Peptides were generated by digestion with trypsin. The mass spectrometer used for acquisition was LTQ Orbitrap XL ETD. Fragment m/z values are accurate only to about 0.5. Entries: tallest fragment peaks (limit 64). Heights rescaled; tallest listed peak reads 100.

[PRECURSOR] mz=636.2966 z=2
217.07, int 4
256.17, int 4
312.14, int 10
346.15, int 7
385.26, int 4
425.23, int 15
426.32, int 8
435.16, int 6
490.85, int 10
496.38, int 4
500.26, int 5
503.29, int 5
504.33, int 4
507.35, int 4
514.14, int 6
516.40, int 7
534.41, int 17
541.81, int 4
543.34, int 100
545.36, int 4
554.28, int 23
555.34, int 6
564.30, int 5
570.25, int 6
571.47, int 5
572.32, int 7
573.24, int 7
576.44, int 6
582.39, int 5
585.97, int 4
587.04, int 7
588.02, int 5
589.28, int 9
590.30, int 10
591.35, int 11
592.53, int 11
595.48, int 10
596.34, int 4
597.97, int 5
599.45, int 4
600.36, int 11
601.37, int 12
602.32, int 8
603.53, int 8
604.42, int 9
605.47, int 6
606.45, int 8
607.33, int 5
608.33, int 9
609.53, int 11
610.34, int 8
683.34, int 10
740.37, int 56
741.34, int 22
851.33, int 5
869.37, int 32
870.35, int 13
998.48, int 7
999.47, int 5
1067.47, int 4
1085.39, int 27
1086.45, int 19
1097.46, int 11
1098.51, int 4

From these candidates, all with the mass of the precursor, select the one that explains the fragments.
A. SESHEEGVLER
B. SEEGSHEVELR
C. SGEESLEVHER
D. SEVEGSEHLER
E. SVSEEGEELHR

Option: E; peptide: SVSEEGEELHR.

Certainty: 0.99
Peak labels: b3-H2O (256.17); y2 (312.14); b4-H2O (385.26); y3 (425.23); y7 2+ (435.16); y8-H2O 2+ (490.85); b5-H2O (514.14); y9-H2O 2+ (534.41); y9 2+ (543.34); y4 (554.28); y4 isotope (555.34); b6 (589.28); y5 (683.34); y6 (740.37); y6 isotope (741.34); y7-H2O (851.33); y7 (869.37); y7 isotope (870.35); y8 (998.48); y8 isotope (999.47); y9-H2O (1067.47); y9 (1085.39); y9 isotope (1086.45); b10 (1097.46); b10 isotope (1098.51)